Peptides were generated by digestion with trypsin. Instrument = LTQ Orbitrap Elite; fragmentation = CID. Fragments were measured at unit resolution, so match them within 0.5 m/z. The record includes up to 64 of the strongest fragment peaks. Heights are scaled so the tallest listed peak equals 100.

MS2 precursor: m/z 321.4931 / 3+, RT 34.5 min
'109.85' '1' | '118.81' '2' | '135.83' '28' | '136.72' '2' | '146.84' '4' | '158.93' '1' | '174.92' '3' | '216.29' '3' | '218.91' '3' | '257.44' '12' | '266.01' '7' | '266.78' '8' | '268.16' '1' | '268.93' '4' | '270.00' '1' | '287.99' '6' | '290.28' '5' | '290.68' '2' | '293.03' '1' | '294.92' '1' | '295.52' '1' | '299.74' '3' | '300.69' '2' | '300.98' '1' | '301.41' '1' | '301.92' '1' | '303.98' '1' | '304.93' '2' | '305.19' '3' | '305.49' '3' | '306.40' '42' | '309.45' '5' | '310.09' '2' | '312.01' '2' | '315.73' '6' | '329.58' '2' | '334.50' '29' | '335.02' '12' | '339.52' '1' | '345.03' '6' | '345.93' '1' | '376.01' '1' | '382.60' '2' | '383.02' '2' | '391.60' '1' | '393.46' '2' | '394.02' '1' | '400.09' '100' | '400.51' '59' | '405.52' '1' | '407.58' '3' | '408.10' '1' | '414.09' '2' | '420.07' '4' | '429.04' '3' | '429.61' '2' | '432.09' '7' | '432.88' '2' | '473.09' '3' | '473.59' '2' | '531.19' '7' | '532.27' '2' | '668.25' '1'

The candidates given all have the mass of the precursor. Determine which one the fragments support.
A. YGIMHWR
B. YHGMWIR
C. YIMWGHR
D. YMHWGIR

D fits best. Per candidate, the matched b and y ions number 4 for A, 4 for B, 4 for C and 12 for D.

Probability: 0.99
Marked peaks: 135.83 -> immonium Y; 174.92 -> y1; 257.44 -> y4-17^2 or y4-18^2; 266.01 -> y4^2; 287.99 -> y2; 309.45 -> b4^2; 334.50 -> y5^2; 345.03 -> y3; 400.09 -> y6^2; 432.09 -> b3; 531.19 -> y4; 532.27 -> y4 13C